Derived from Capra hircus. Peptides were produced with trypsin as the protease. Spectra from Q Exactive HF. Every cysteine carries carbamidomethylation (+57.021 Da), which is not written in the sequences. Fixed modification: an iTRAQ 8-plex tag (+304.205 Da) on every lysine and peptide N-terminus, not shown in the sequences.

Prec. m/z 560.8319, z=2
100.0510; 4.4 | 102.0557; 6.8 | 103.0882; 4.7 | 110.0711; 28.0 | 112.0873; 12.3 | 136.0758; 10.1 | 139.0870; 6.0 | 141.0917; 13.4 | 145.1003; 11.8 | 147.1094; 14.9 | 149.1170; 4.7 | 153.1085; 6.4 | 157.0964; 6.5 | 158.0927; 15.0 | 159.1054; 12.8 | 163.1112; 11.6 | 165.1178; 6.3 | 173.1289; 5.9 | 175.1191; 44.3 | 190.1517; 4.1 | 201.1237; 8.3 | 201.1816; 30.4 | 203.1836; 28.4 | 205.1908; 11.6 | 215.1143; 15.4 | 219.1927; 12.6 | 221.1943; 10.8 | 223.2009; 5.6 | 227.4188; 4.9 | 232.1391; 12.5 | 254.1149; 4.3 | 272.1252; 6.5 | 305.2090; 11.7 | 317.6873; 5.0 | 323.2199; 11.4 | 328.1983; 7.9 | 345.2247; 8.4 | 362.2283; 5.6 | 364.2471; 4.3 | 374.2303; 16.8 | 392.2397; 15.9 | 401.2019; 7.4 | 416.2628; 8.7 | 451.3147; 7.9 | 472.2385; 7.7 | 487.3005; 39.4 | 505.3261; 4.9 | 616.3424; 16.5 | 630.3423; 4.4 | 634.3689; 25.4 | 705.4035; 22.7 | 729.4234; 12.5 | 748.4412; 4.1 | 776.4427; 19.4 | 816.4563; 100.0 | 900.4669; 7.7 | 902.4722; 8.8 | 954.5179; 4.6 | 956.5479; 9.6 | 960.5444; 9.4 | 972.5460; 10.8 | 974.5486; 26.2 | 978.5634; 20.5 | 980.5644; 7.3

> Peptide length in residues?
The peptide is 8 residues long.

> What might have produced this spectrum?
SLEAAIGR [0.99]

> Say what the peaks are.
102.0557: E immonium, 112.0873: R-NH3 immonium, 158.0927: y1-NH3, 175.1191: y1, 215.1143: y2-NH3, 232.1391: y2, 254.1149: internal EAA-H2O, 272.1252: internal EAA, 305.2090: whole tag, 328.1983: y3-NH3, 345.2247: y3, 364.2471: a1, 392.2397: b1, 416.2628: y4, 487.3005: y5, 505.3261: b2, 616.3424: y6, 634.3689: b3, 705.4035: b4, 729.4234: y7, 776.4427: b5

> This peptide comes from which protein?
Small ribosomal subunit protein mS31 (MRPS31, A0A452ECC8), residues 118 to 125; the same sequence is also encoded elsewhere (other genes: 1).

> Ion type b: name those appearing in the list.
b1, b2, b3, b4 and b5.